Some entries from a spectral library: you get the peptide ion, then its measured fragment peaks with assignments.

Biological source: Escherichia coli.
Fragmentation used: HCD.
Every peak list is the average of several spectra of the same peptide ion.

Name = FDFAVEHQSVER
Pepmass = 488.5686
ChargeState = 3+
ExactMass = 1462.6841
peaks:
[120.08,100%] Imm-F,
[129.10,10%],
[130.09,4%],
[136.08,9%],
[143.12,7%] AV-CO internal,
[147.11,4%],
[158.09,4%] y1-NH3+,
[171.11,5%] AV internal,
[173.13,4%],
[175.12,30%] y1+,
[191.12,11%] FA-CO internal,
[201.12,6%] VE-CO internal,
[217.10,16%],
[219.11,10%] FA internal,
[221.10,3%],
[229.12,3%] VE internal,
[235.11,23%] a2+,
[249.10,6%] EH-H2O internal,
[263.10,20%] b2+,
[267.11,6%] EH internal,
[271.18,11%],
[334.14,9%] DFA internal,
[360.67,3%],
[372.23,4%],
[378.19,14%] y6++,
[433.71,5%] y7-H2O++,
[442.72,4%] y7++,
[444.29,5%],
[470.31,9%],
[471.30,7%],
[490.26,15%] y4+,
[492.25,6%] y8++,
[527.76,7%] y9++,
[600.31,3%] y5-H2O+,
[601.30,8%] y10++,
[618.32,20%] y5+,
[755.38,21%] y6+,
[884.42,20%] y7+,
[983.50,6%] y8+,
[1054.53,4%] y9+
How sure: very strong, 99%